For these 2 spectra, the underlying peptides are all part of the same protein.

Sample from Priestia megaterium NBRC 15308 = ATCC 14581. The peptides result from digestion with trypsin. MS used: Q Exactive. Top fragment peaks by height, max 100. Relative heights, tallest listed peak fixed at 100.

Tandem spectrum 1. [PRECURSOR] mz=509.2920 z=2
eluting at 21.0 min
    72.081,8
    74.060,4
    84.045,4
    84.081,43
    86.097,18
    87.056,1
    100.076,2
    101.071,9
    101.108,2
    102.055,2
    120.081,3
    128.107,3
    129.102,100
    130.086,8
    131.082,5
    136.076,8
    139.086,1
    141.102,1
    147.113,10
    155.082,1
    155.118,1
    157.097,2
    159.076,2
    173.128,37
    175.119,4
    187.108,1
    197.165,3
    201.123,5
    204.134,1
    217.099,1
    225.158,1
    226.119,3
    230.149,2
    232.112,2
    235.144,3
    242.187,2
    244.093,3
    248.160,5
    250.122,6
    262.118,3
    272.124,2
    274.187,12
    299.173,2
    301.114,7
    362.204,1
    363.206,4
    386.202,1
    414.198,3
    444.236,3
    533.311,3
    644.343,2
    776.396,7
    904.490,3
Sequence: LKDQGLLCK
Estimated confidence: 0.99
Fragment assignments: 147.113 -> y1; 250.122 -> y2; 363.206 -> y3; 533.311 -> y5; 776.396 -> y7; 904.490 -> y8; 242.187 -> b2; 129.102 -> y1-H2O; 130.086 -> y1-NH3; 232.112 -> y2-H2O; 644.343 -> y6-NH3; 444.236 -> y8-NH3++; 225.158 -> b2-NH3; 84.045 -> imm. Q-NH3; 84.081 -> imm. K-NH3; 86.097 -> imm. L/I; 101.071 -> imm. Q; 101.108 -> imm. K

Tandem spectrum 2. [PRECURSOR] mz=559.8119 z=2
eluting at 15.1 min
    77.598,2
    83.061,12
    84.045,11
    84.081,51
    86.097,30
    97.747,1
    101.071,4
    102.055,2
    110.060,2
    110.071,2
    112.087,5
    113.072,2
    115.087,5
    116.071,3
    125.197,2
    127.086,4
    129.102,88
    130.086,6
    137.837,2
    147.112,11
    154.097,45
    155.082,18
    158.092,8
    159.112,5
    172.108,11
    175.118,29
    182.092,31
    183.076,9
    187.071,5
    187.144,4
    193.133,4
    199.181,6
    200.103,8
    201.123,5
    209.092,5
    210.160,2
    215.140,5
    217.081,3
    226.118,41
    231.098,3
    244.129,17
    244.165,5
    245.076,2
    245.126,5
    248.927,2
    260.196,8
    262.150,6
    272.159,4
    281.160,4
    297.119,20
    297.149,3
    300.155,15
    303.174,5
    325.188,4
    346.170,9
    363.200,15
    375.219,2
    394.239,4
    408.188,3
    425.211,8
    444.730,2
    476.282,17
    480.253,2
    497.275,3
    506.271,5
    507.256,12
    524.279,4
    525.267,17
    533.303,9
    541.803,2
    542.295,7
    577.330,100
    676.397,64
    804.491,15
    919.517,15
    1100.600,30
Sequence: QADKVTLTSR
Estimated confidence: 0.99
Fragment assignments: 175.118 -> y1; 262.150 -> y2; 363.200 -> y3; 476.282 -> y4; 577.330 -> y5; 676.397 -> y6; 804.491 -> y7; 919.517 -> y8; 200.103 -> b2; 542.295 -> b5; 158.092 -> y1-NH3; 245.126 -> y2-NH3; 346.170 -> y3-NH3; 394.239 -> y7-NH3++; 182.092 -> b2-H2O; 183.076 -> b2-NH3; 297.119 -> b3-H2O; 425.211 -> b4-H2O; 524.279 -> b5-H2O; 525.267 -> b5-NH3; 101.071 -> a1; 172.108 -> a2; 187.071 -> internal-AD; 187.144 -> internal-TL-CO; 201.123 -> internal-VT; 215.140 -> internal-TL; 244.129 -> internal-DK; 84.045 -> imm. Q-NH3; 84.081 -> imm. K-NH3; 86.097 -> imm. L/I; 112.087 -> imm. R-NH3

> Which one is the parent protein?
Ornithine aminotransferase (rocD, A0A0B6AK49).

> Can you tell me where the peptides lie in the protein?
QADKVTLTSR (72-81), LKDQGLLCK (360-368).

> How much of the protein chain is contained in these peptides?
The covered part amounts to 19 of 401 residues (5%).